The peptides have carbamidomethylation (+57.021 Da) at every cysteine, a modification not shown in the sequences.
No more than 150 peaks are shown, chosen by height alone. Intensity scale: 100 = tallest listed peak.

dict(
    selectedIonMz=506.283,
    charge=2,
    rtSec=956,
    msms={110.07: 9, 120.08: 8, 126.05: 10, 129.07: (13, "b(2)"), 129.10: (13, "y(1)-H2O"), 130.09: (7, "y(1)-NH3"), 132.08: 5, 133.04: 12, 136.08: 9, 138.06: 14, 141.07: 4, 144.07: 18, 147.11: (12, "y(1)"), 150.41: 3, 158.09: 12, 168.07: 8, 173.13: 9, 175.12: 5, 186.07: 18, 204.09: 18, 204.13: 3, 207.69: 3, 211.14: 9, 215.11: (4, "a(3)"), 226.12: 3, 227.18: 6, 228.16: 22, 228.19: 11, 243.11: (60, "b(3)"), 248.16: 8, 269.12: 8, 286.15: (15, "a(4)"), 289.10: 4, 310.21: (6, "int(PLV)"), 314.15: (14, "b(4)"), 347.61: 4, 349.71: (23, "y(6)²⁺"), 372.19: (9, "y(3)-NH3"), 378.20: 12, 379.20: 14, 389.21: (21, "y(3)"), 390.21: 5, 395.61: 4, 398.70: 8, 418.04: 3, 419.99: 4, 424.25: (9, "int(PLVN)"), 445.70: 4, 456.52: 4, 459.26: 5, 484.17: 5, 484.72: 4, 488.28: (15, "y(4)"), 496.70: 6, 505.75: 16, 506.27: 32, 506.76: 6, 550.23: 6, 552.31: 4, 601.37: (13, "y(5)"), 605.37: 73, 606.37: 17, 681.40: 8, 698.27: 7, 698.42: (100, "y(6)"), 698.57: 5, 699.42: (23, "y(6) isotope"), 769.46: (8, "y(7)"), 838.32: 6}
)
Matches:
#1 GANAPLVNQK (0.99)
Matched intensity: 42% | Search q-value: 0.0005 | Source protein: Thioredoxin domain-containing protein 3 (NME8, F7A1E6) | Order taken from the database: G1-A2, N8-Q9

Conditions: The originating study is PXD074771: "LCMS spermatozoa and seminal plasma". Origin (species): Equus caballus. Paired proteomic comparison of seminal plasma and spermatozoa fractions obtained from the same ejaculates of adult stallions. The aim is to compare abundance-based functional specialization between the two semen compartments. Ejaculates separated into seminal plasma and sperm pellet; proteins digested and analysed by Vanquish nanoLC with Orbitrap Exploris 240 in DDA mode; Sequest HT search against horse UniProt proteome, 1% FDR. Enzyme: trypsin. The peptide ions were fragmented by HCD.